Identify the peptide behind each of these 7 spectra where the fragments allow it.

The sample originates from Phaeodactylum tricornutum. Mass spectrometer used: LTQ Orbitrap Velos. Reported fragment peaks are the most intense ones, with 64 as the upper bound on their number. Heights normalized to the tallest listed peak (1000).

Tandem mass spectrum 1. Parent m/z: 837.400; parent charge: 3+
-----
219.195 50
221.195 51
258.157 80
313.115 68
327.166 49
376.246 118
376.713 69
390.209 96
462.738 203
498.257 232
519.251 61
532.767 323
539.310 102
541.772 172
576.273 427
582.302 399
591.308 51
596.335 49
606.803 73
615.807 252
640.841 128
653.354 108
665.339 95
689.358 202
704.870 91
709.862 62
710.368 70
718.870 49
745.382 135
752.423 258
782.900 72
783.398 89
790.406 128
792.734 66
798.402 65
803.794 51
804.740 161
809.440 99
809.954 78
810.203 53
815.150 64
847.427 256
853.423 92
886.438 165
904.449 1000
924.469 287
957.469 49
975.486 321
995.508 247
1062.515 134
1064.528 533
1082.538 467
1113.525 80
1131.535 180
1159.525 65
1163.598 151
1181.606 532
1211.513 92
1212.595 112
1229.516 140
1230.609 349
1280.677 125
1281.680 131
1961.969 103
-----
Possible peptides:
1. (itraq8)-AYGGVGDASVVS(ph)SAGGTLGENTR at M+1 (high)
2. (itraq8)-AYGGVGDASVVSS(ph)AGGTLGENTR at M+1 (very low)
Localization is not certain.
Modifications: an iTRAQ 8-plex tag on the N-terminus and phosphorylation on S12; Intensity explained: 67%; Backbone bonds with an ion: 20 of 22
What each peak is for the first candidate:
-----
219.195 50 "?"
221.195 51 "?"
258.157 80 "y(2)-H2O+"
313.115 68 "?"
327.166 49 "?"
376.246 118 "b(1)+"
376.713 69 "?"
390.209 96 "y(3)+"
462.738 203 "?"
498.257 232 "?"
519.251 61 "y(4)+"
532.767 323 "?"
539.310 102 "b(2)+"
541.772 172 "?"
576.273 427 "y(5)+"
582.302 399 "?"
591.308 51 "?"
596.335 49 "b(3)+"
606.803 73 "?"
615.807 252 "y(13)-H3PO4++"
640.841 128 "?"
653.354 108 "b(4)+"
665.339 95 "y(14)-H3PO4++"
689.358 202 "y(6)+"
704.870 91 "?"
709.862 62 "?"
710.368 70 "?"
718.870 49 "?"
745.382 135 "?"
752.423 258 "b(5)+"
782.900 72 "?"
783.398 89 "?"
790.406 128 "y(7)+"
792.734 66 "?"
798.402 65 "?"
803.794 51 "?"
804.740 161 "?"
809.440 99 "b(6)+"
809.954 78 "?"
810.203 53 "?"
815.150 64 "?"
847.427 256 "y(8)+"
853.423 92 "?"
886.438 165 "y(9)-H2O+"
904.449 1000 "y(9)+"
924.469 287 "b(7)+"
957.469 49 "?"
975.486 321 "y(10)+"
995.508 247 "b(8)+"
1062.515 134 "y(11)+"
1064.528 533 "b(9)-H2O+"
1082.538 467 "b(9)+"
1113.525 80 "?"
1131.535 180 "y(12)-H3PO4+"
1159.525 65 "?"
1163.598 151 "b(10)-H2O+"
1181.606 532 "b(10)+"
1211.513 92 "y(12)-H2O+"
1212.595 112 "?"
1229.516 140 "y(12)+"
1230.609 349 "y(13)-H3PO4+"
1280.677 125 "b(11)+"
1281.680 131 "b(11)+ 13C"
1961.969 103 "?"
-----

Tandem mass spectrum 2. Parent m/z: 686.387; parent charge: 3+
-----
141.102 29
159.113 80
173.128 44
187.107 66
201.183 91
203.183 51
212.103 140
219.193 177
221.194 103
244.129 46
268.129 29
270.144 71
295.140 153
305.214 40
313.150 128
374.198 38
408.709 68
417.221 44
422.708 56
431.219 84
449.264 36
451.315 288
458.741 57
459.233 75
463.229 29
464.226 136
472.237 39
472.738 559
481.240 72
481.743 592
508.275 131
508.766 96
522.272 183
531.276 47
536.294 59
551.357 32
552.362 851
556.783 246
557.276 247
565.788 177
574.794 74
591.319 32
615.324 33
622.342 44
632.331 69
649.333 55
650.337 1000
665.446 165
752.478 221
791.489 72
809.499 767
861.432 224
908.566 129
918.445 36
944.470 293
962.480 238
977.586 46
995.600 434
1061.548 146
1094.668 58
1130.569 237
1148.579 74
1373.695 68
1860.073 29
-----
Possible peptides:
1. (itraq8)-GSSNPNTVSVGSITK(itraq8) at M+1 (very high)
Modifications: an iTRAQ 8-plex tag on the N-terminus and an iTRAQ 8-plex tag on K15; Intensity explained: 62%; Backbone bonds with an ion: 12 of 14
What each peak is:
-----
141.102 29 "?"
159.113 80 "VS-CO internal"
173.128 44 "?"
187.107 66 "VS internal"
201.183 91 "?"
203.183 51 "?"
212.103 140 "NP internal"
219.193 177 "?"
221.194 103 "?"
244.129 46 "SVG internal"
268.129 29 "?"
270.144 71 "?"
295.140 153 "PNT-H2O internal"
305.214 40 "cleaved tag"
313.150 128 "PNT internal"
374.198 38 "?"
408.709 68 "?"
417.221 44 "?"
422.708 56 "?"
431.219 84 "?"
449.264 36 "b(2)+"
451.315 288 "y(1)+"
458.741 57 "?"
459.233 75 "?"
463.229 29 "?"
464.226 136 "?"
472.237 39 "?"
472.738 559 "?"
481.240 72 "?"
481.743 592 "?"
508.275 131 "?"
508.766 96 "?"
522.272 183 "?"
531.276 47 "?"
536.294 59 "b(3)+"
551.357 32 "?"
552.362 851 "y(2)+"
556.783 246 "?"
557.276 247 "?"
565.788 177 "?"
574.794 74 "?"
591.319 32 "?"
615.324 33 "?"
622.342 44 "a(4)+"
632.331 69 "b(4)-H2O+"
649.333 55 "?"
650.337 1000 "b(4)+"
665.446 165 "y(3)+"
752.478 221 "y(4)+"
791.489 72 "y(5)-H2O+"
809.499 767 "y(5)+"
861.432 224 "b(6)+"
908.566 129 "y(6)+"
918.445 36 "?"
944.470 293 "b(7)-H2O+"
962.480 238 "b(7)+"
977.586 46 "y(7)-H2O+"
995.600 434 "y(7)+"
1061.548 146 "b(8)+"
1094.668 58 "y(8)+"
1130.569 237 "b(9)-H2O+"
1148.579 74 "b(9)+"
1373.695 68 "b(12)-H2O+"
1860.073 29 "?"
-----

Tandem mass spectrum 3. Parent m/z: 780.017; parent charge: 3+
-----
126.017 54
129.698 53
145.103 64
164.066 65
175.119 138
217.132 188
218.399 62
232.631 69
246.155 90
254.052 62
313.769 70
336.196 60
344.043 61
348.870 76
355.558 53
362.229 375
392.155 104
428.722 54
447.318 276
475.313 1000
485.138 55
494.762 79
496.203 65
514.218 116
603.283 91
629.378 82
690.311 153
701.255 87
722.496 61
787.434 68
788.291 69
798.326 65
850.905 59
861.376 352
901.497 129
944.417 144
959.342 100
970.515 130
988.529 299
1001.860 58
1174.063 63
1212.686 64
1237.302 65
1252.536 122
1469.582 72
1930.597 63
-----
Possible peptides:
1. (itraq8)-GIPGGTNSPFM(ox)GNSS(ph)SNSAR (low)
2. (itraq8)-GIPGGTNSP(ox)FMGNSSSNS(ph)AR (very low)
3. (itraq8)-GIPGGTNSP(ox)FMGNSSS(ph)NSAR (very low)
4. (itraq8)-GIPGGTNSP(ox)FMGNSS(ph)SNSAR (very low)
Localization is not certain.
What each peak is for the first candidate:
-----
126.017 54 "?"
129.698 53 "?"
145.103 64 "?"
164.066 65 "?"
175.119 138 "y(1)+"
217.132 188 "?"
218.399 62 "?"
232.631 69 "?"
246.155 90 "y(2)+"
254.052 62 "?"
313.769 70 "?"
336.196 60 "?"
344.043 61 "?"
348.870 76 "?"
355.558 53 "?"
362.229 375 "b(1)+"
392.155 104 "PFM(ox) internal"
428.722 54 "?"
447.318 276 "a(2)+"
475.313 1000 "b(2)+"
485.138 55 "?"
494.762 79 "?"
496.203 65 "?"
514.218 116 "PGGTNS internal"
603.283 91 "y(6)-H3PO4+"
629.378 82 "b(4)+"
690.311 153 "y(7)-H3PO4+"
701.255 87 "y(6)+"
722.496 61 "?"
787.434 68 "b(6)+"
788.291 69 "y(7)+"
798.326 65 "?"
850.905 59 "?"
861.376 352 "y(9)-H3PO4+"
901.497 129 "b(7)+"
944.417 144 "?"
959.342 100 "y(9)+"
970.515 130 "b(8)-H2O+"
988.529 299 "b(8)+"
1001.860 58 "?"
1174.063 63 "?"
1212.686 64 "?"
1237.302 65 "?"
1252.536 122 "y(12)-H3PO4+"
1469.582 72 "?"
1930.597 63 "?"
-----

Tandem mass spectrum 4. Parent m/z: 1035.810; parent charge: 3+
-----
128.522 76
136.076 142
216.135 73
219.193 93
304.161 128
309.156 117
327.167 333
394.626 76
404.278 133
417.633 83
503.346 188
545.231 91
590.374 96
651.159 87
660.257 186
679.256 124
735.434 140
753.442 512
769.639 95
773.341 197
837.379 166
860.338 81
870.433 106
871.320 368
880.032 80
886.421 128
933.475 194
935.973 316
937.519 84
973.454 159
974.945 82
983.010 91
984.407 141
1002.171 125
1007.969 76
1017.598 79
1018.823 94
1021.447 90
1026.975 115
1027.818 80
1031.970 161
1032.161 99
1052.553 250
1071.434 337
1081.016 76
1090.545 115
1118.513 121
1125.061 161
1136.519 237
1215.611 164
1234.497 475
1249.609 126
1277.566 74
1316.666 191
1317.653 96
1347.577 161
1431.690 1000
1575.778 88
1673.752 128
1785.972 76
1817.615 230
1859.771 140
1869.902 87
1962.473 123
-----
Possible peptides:
1. (itraq8)-VVSYPSDYTDPTQLYSILDS(ph)GDER at M+1 (very high)
Modifications: an iTRAQ 8-plex tag on the N-terminus and phosphorylation on S20; Intensity explained: 65%; Backbone bonds with an ion: 15 of 23
What each peak is:
-----
128.522 76 "?"
136.076 142 "Y immonium"
216.135 73 "?"
219.193 93 "?"
304.161 128 "y(2)+"
309.156 117 "PTQ-H2O internal"
327.167 333 "PTQ internal"
394.626 76 "?"
404.278 133 "b(1)+"
417.633 83 "?"
503.346 188 "b(2)+"
545.231 91 "y(5)-H3PO4+"
590.374 96 "b(3)+"
651.159 87 "?"
660.257 186 "y(6)-H3PO4+"
679.256 124 "PSDYTD internal"
735.434 140 "b(4)-H2O+"
753.442 512 "b(4)+"
769.639 95 "?"
773.341 197 "y(7)-H3PO4+"
837.379 166 "y(14)++"
860.338 81 "?"
870.433 106 "?"
871.320 368 "y(7)+"
880.032 80 "?"
886.421 128 "y(8)-H3PO4+"
933.475 194 "?"
935.973 316 "?"
937.519 84 "b(6)+"
973.454 159 "y(9)-H3PO4+"
974.945 82 "?"
983.010 91 "?"
984.407 141 "y(8)+"
1002.171 125 "?"
1007.969 76 "?"
1017.598 79 "?"
1018.823 94 "?"
1021.447 90 "?"
1026.975 115 "?"
1027.818 80 "?"
1031.970 161 "?"
1032.161 99 "?"
1052.553 250 "b(7)+"
1071.434 337 "y(9)+"
1081.016 76 "?"
1090.545 115 "?"
1118.513 121 "?"
1125.061 161 "?"
1136.519 237 "y(10)-H3PO4+"
1215.611 164 "b(8)+"
1234.497 475 "y(10)+"
1249.609 126 "y(11)-H3PO4+"
1277.566 74 "?"
1316.666 191 "b(9)+"
1317.653 96 "b(9)+ 13C"
1347.577 161 "y(11)+"
1431.690 1000 "b(10)+"
1575.778 88 "y(14)-H3PO4+"
1673.752 128 "y(14)+"
1785.972 76 "?"
1817.615 230 "?"
1859.771 140 "?"
1869.902 87 "?"
1962.473 123 "?"
-----

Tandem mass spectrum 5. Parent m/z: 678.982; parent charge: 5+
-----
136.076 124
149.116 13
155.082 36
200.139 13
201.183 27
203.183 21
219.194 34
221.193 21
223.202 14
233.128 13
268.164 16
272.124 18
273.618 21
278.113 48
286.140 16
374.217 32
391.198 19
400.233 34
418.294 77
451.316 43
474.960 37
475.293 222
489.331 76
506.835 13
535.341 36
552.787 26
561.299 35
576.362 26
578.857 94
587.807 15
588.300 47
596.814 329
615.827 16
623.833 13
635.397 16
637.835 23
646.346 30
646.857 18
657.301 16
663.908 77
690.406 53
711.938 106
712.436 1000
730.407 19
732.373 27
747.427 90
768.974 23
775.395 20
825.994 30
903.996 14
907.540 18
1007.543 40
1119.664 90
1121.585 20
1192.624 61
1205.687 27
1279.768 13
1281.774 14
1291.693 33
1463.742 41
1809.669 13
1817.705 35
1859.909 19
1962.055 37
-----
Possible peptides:
1. (itraq8)-IASNGPYNAVGDLYNIPGLSGK(itraq8)EK(itraq8) at M+1 (very high)
Modifications: an iTRAQ 8-plex tag on the N-terminus, an iTRAQ 8-plex tag on K22 and an iTRAQ 8-plex tag on K24; Intensity explained: 65%; Backbone bonds with an ion: 20 of 23; Protein's organism: Phaeodactylum tricornutum
What each peak is:
-----
136.076 124 "Y immonium"
149.116 13 "?"
155.082 36 "GP internal"
200.139 13 "?"
201.183 27 "?"
203.183 21 "?"
219.194 34 "?"
221.193 21 "?"
223.202 14 "?"
233.128 13 "?"
268.164 16 "IPG internal"
272.124 18 "VGD internal"
273.618 21 "?"
278.113 48 "YN internal"
286.140 16 "GDL internal"
374.217 32 "?"
391.198 19 "LYN internal"
400.233 34 "?"
418.294 77 "b(1)+"
451.316 43 "y(1)+"
474.960 37 "?"
475.293 222 "y(8)+++"
489.331 76 "b(2)+"
506.835 13 "y(3)++"
535.341 36 "y(4)++"
552.787 26 "?"
561.299 35 "?"
576.362 26 "b(3)+"
578.857 94 "y(5)++"
587.807 15 "?"
588.300 47 "?"
596.814 329 "?"
615.827 16 "?"
623.833 13 "?"
635.397 16 "y(6)++"
637.835 23 "?"
646.346 30 "?"
646.857 18 "?"
657.301 16 "?"
663.908 77 "y(7)++"
690.406 53 "b(4)+"
711.938 106 "?"
712.436 1000 "y(8)++"
730.407 19 "b(5)-NH3+"
732.373 27 "?"
747.427 90 "b(5)+"
768.974 23 "y(9)++"
775.395 20 "?"
825.994 30 "y(10)++"
903.996 14 "?"
907.540 18 "y(11)++"
1007.543 40 "b(7)+"
1119.664 90 "?"
1121.585 20 "b(8)+"
1192.624 61 "b(9)+"
1205.687 27 "?"
1279.768 13 "?"
1281.774 14 "?"
1291.693 33 "b(10)+"
1463.742 41 "b(12)+"
1809.669 13 "?"
1817.705 35 "?"
1859.909 19 "?"
1962.055 37 "?"
-----

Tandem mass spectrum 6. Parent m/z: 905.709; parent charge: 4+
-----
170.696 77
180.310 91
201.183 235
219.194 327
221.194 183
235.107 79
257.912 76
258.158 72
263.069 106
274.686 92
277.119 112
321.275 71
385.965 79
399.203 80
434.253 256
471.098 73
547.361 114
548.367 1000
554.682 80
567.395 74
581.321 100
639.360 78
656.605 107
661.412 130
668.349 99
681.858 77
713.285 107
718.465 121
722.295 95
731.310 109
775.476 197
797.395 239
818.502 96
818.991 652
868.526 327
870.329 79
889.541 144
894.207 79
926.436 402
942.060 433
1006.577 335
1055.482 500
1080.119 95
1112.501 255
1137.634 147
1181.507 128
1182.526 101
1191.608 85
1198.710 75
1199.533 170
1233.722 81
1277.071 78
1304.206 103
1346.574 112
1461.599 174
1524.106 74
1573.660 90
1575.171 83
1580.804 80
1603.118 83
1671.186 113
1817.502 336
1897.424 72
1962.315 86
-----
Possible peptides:
1. (itraq8)-EFSEEEGSM(ox)DFEFVSDIK(itraq8)GGNIPK(itraq8) (very high)
Modifications: an iTRAQ 8-plex tag on the N-terminus, oxidation on M9, an iTRAQ 8-plex tag on K18 and an iTRAQ 8-plex tag on K24; Intensity explained: 59%; Backbone bonds with an ion: 17 of 23
What each peak is:
-----
170.696 77 "?"
180.310 91 "?"
201.183 235 "?"
219.194 327 "?"
221.194 183 "?"
235.107 79 "FS internal"
257.912 76 "?"
258.158 72 "?"
263.069 106 "M(ox)D internal"
274.686 92 "y(2)++"
277.119 112 "FE internal"
321.275 71 "?"
385.965 79 "?"
399.203 80 "?"
434.253 256 "b(1)+"
471.098 73 "?"
547.361 114 "?"
548.367 1000 "y(2)+"
554.682 80 "?"
567.395 74 "?"
581.321 100 "b(2)+"
639.360 78 "?"
656.605 107 "?"
661.412 130 "y(7)++"
668.349 99 "b(3)+"
681.858 77 "?"
713.285 107 "?"
718.465 121 "?"
722.295 95 "?"
731.310 109 "?"
775.476 197 "?"
797.395 239 "b(4)+"
818.502 96 "?"
818.991 652 "y(10)++"
868.526 327 "y(11)++"
870.329 79 "?"
889.541 144 "y(6)+"
894.207 79 "?"
926.436 402 "b(5)+"
942.060 433 "y(12)++"
1006.577 335 "y(13)++"
1055.482 500 "b(6)+"
1080.119 95 "y(14)++"
1112.501 255 "b(7)+"
1137.634 147 "y(15)++"
1181.507 128 "b(8)-H2O+"
1182.526 101 "b(8)-H2O+ 13C"
1191.608 85 "?"
1198.710 75 "?"
1199.533 170 "b(8)+"
1233.722 81 "?"
1277.071 78 "?"
1304.206 103 "?"
1346.574 112 "b(9)+"
1461.599 174 "b(10)+"
1524.106 74 "?"
1573.660 90 "?"
1575.171 83 "?"
1580.804 80 "?"
1603.118 83 "?"
1671.186 113 "?"
1817.502 336 "?"
1897.424 72 "?"
1962.315 86 "?"
-----

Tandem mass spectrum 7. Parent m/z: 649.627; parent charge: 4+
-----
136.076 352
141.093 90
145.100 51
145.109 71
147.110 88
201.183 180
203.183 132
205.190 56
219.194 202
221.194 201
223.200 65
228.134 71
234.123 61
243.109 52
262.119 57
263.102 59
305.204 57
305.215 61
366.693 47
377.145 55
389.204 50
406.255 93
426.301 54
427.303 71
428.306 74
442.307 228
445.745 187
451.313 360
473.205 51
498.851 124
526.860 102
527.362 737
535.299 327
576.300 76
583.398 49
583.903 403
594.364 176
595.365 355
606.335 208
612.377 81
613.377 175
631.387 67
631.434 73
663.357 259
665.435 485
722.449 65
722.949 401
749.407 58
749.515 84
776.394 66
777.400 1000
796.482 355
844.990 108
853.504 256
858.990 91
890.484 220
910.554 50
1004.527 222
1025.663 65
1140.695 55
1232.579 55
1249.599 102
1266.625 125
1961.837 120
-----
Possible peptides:
1. (itraq8)-TEAGNLNFDYLGLK(itraq8)K(itraq8) (very high)
Modifications: an iTRAQ 8-plex tag on the N-terminus, an iTRAQ 8-plex tag on K14 and an iTRAQ 8-plex tag on K15; Intensity explained: 66%; Backbone bonds with an ion: 14 of 14
What each peak is:
-----
136.076 352 "Y immonium"
141.093 90 "?"
145.100 51 "?"
145.109 71 "?"
147.110 88 "?"
201.183 180 "?"
203.183 132 "?"
205.190 56 "?"
219.194 202 "?"
221.194 201 "?"
223.200 65 "?"
228.134 71 "NL internal"
234.123 61 "NF-CO internal"
243.109 52 "AGN internal"
262.119 57 "NF internal"
263.102 59 "FD internal"
305.204 57 "?"
305.215 61 "cleaved tag"
366.693 47 "?"
377.145 55 "NFD internal"
389.204 50 "?"
406.255 93 "b(1)+"
426.301 54 "?"
427.303 71 "?"
428.306 74 "?"
442.307 228 "y(2)++"
445.745 187 "?"
451.313 360 "y(1)+"
473.205 51 "?"
498.851 124 "y(3)++"
526.860 102 "?"
527.362 737 "y(4)++"
535.299 327 "b(2)+"
576.300 76 "?"
583.398 49 "?"
583.903 403 "y(5)++"
594.364 176 "?"
595.365 355 "?"
606.335 208 "b(3)+"
612.377 81 "?"
613.377 175 "?"
631.387 67 "?"
631.434 73 "?"
663.357 259 "b(4)+"
665.435 485 "y(6)++"
722.449 65 "?"
722.949 401 "y(7)++"
749.407 58 "a(5)+"
749.515 84 "?"
776.394 66 "?"
777.400 1000 "b(5)+"
796.482 355 "y(8)++"
844.990 108 "y(9)-NH3++"
853.504 256 "y(9)++"
858.990 91 "?"
890.484 220 "b(6)+"
910.554 50 "?"
1004.527 222 "b(7)+"
1025.663 65 "?"
1140.695 55 "?"
1232.579 55 "?"
1249.599 102 "b(9)-NH3+"
1266.625 125 "b(9)+"
1961.837 120 "?"
-----